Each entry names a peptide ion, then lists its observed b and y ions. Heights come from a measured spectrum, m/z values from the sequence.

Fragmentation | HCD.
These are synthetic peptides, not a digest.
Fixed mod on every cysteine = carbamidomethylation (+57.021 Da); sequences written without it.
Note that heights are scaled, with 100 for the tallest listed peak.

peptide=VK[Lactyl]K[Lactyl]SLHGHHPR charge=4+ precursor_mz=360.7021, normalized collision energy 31
136.589  13 "y2++" | 175.119  51 "y1" | 205.119  50 "y3++" | 247.461  11 "y6+++" | 272.172  100 "y2" | 273.648  13 "y4++" | 285.156  3 "y7+++" | 300.192  22 "b2" | 302.159  17 "y5++" | 370.689  48 "y6++" |
380.872  83 "y9+++" | 390.212  1 "b9+++" | 409.231  30 "y3" | 419.245  1 "b6++" | 422.563  2 "b10+++" | 427.231  10 "y7++" | 447.578  90 "y10+++" | 447.756  4 "b7++" | 470.747  47 "y8++" | 500.308  6 "b3" |
516.285  12 "b8++" | 546.290  8 "y4" | 570.805  32 "y9++" | 587.340  3 "b4" | 603.311  19 "y5" | 700.424  2 "b5" | 740.370  3 "y6" | 837.483  1 "b6" | 853.454  1 "y7" | 894.504  8 "b7"

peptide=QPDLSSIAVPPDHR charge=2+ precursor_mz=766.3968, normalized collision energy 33
175.119  30 "y1" | 226.119  4 "b2" | 312.178  100 "y2" | 454.230  3 "b4" | 621.310  99 "y5" | 720.379  16 "y6" | 791.416  37 "y7" | 812.415  3 "b8" | 904.500  11 "y8" | 991.532  19 "y9" |
1078.564  17 "y10" | 1191.648  5 "y11" | 1306.675  10 "y12"

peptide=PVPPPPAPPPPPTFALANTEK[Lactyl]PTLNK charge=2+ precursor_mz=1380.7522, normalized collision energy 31
147.113  2 "y1" | 197.128  4 "b2" | 261.156  4 "y2" | 294.181  3 "b3" | 374.240  1 "y3" | 391.234  5 "b4" | 475.287  1 "y4" | 488.287  1 "b5" | 572.340  24 "y5" | 656.377  5 "b7" |
753.429  1 "b8" | 772.456  8 "y6" | 850.482  1 "b9" | 901.499  1 "y7" | 907.488  1 "y16++" | 956.015  4 "y17++" | 1004.541  3 "y18++" | 1053.068  9 "y19++" | 1116.589  2 "y9" | 1141.641  1 "b12" |
1185.639  25 "y22++" | 1187.627  2 "y10" | 1234.165  13 "y23++" | 1242.688  1 "b13" | 1282.692  100 "y24++" | 1300.711  1 "y11" | 1332.226  1 "y25++" | 1371.748  1 "y12" | 1389.757  1 "b14" | 1911.022  1 "y17"

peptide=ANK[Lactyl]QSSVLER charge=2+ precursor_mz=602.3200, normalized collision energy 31
175.119  62 "y1" | 186.087  16 "b2" | 304.162  18 "y2" | 386.203  46 "b3" | 417.246  23 "y3" | 509.780  22 "y8++" | 514.262  7 "b4" | 516.314  10 "y4" | 566.801  2 "y9++" | 603.346  86 "y5" |
690.378  100 "y6" | 818.437  70 "y7" | 1018.553  28 "y8" | 1132.596  1 "y9"

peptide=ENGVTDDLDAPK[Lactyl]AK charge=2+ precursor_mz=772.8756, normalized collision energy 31
147.113  42 "y1" | 218.150  32 "y2" | 244.093  14 "b2" | 301.114  43 "b3" | 400.183  12 "b4" | 418.266  2 "y3" | 515.319  67 "y4" | 586.356  34 "y5" | 616.257  1 "b6" | 701.383  32 "y6" |
814.467  7 "y7" | 929.494  19 "y8" | 959.395  4 "b9" | 1044.521  16 "y9" | 1145.568  100 "y10" | 1244.637  1 "y11" | 1301.658  11 "y12"

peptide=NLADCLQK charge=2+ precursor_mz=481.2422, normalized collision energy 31
147.113  23 "y1" | 228.134  28 "b2" | 274.647  1 "y4++" | 275.171  11 "y2" | 299.171  5 "b3" | 332.160  1 "y5++" | 367.679  1 "y6++" | 388.255  7 "y3" | 414.198  3 "b4" | 424.221  2 "y7++" |
548.286  16 "y4" | 574.229  1 "b5" | 663.313  32 "y5" | 687.313  1 "b6" | 734.350  100 "y6" | 815.372  1 "b7" | 847.434  4 "y7"

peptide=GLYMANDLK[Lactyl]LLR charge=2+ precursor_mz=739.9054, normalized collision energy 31
171.113  18 "b2" | 175.119  32 "y1" | 288.203  15 "y2" | 334.176  56 "b3" | 401.287  21 "y3" | 415.261  1 "y6++" | 465.217  2 "b4" | 472.282  1 "y7++" | 507.801  1 "y8++" | 536.254  2 "b5" |
573.321  1 "y9++" | 596.308  1 "b10++" | 601.403  21 "y4" | 650.297  1 "b6" | 652.850  1 "b11++" | 654.853  1 "y10++" | 714.487  29 "y5" | 765.324  1 "b7" | 829.514  22 "y6" | 878.408  1 "b8" |
943.557  60 "y7" | 1014.594  100 "y8" | 1078.524  1 "b9" | 1145.635  47 "y9" | 1191.608  1 "b10" | 1304.692  1 "b11" | 1308.698  14 "y10"

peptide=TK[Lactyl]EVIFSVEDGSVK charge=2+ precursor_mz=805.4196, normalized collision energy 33
147.113  13 "y1" | 246.181  4 "y2" | 302.171  82 "b2" | 333.213  5 "y3" | 390.235  31 "y4" | 431.214  100 "b3" | 505.262  19 "y5" | 530.282  30 "b4" | 634.304  23 "y6" | 643.366  5 "b5" |
733.373  13 "y7" | 820.405  40 "y8" | 967.473  79 "y9" | 1080.557  62 "y10" | 1179.626  38 "y11" | 1308.668  52 "y12"

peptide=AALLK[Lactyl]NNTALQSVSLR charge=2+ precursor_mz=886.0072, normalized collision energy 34
143.081  10 "b2" | 175.119  100 "y1" | 256.166  56 "b3" | 288.203  9 "y2" | 369.250  11 "b4" | 375.235  28 "y3" | 561.336  17 "y5" | 689.394  6 "y6" | 802.478  7 "y7" | 873.515  7 "y8" |
974.563  14 "y9" | 1088.606  8 "y10" | 1202.649  23 "y11"

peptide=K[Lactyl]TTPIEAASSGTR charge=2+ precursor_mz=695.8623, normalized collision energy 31
175.119  5 "y1" | 276.167  1 "y2" | 302.171  30 "b2" | 333.188  2 "y3" | 403.219  35 "b3" | 407.221  1 "b7++" | 420.220  5 "y4" | 446.230  1 "y9++" | 486.256  1 "b9++" | 494.757  11 "y10++" |
507.252  9 "y5" | 545.280  14 "y11++" | 558.283  1 "b11++" | 578.289  15 "y6" | 613.356  1 "b5" | 649.326  20 "y7" | 742.398  1 "b6" | 778.369  22 "y8" | 813.435  1 "b7" | 884.472  1 "b8" |
891.453  9 "y9" | 988.506  100 "y10" | 1089.553  33 "y11" | 1190.601  6 "y12"

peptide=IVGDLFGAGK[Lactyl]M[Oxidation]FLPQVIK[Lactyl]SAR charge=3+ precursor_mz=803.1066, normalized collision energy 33
175.119  28 "y1" | 213.160  8 "b2" | 385.208  9 "b4" | 485.788  13 "y8++" | 646.388  7 "y5" | 745.457  11 "y6" | 970.568  100 "y8" | 1030.557  8 "b10" | 1177.592  6 "b11"

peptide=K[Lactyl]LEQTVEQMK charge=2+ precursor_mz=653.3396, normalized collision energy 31
147.113  33 "y1" | 278.153  22 "y2" | 314.207  59 "b2" | 368.189  1 "y6++" | 406.212  29 "y3" | 443.250  32 "b3" | 535.254  32 "y4" | 571.309  11 "b4" | 580.287  3 "b9++" | 634.323  17 "y5" |
672.356  7 "b5" | 735.371  26 "y6" | 863.429  25 "y7" | 900.467  1 "b7" | 992.472  100 "y8" | 1028.526  4 "b8" | 1105.556  20 "y9" | 1159.566  2 "b9"

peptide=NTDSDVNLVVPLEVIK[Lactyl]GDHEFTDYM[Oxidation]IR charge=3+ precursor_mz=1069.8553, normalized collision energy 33
175.119  55 "y1" | 216.098  47 "b2" | 533.184  20 "b5" | 598.302  31 "y4" | 632.252  22 "b6" | 800.359  19 "y12++" | 961.445  25 "y7" | 1076.025  100 "y17++" | 1125.559  33 "y18++" | 1175.093  28 "y19++" |
1227.546  33 "y9" | 1399.595  36 "y11" | 1599.711  21 "y12"

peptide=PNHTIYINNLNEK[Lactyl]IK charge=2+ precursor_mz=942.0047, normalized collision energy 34
147.113  33 "y1" | 212.103  20 "b2" | 260.197  29 "y2" | 349.162  65 "b3" | 450.210  56 "b4" | 460.313  53 "y3" | 534.267  8 "b9++" | 563.294  36 "b5" | 589.356  34 "y4" | 703.398  37 "y5" |
726.357  32 "b6" | 816.483  22 "y6" | 836.457  9 "y13++" | 839.441  18 "b7" | 930.525  26 "y7" | 953.484  10 "b8" | 1044.568  58 "y8" | 1067.527  9 "b9" | 1157.652  43 "y9" | 1180.611  8 "b10" |
1294.654  9 "b11" | 1320.716  100 "y10" | 1423.696  21 "b12" | 1433.800  59 "y11" | 1534.848  39 "y12" | 1671.906  9 "y13"